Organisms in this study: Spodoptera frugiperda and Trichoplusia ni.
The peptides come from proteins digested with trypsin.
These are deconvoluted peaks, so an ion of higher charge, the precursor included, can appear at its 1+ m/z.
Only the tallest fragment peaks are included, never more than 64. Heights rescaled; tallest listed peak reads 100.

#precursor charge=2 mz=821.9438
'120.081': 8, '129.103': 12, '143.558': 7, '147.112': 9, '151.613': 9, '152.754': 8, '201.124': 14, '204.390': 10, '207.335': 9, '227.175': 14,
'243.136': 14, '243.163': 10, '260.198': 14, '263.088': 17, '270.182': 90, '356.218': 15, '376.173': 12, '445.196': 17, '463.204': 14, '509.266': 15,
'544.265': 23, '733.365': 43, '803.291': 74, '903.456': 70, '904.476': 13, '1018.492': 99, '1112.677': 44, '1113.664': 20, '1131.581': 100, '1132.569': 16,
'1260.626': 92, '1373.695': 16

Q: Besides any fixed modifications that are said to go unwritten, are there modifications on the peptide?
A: No reportable modification.

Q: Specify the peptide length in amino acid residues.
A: 15 amino acid residues.

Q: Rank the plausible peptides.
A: GVLLEIDGLSHSQFK
Confidence: firm
Alternative assignments: nothing close

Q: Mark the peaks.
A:
- 120.08: immonium F
- 129.10: a2
- 147.11: y1
- 201.12: internal LS
- 227.18: internal LL
- 270.18: b3
- 356.22: internal LLE
- 509.27: y4
- 733.37: y6
- 903.46: y8
- 1018.49: y9
- 1131.58: y10
- 1260.63: y11
- 1373.70: y12

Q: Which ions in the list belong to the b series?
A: b3.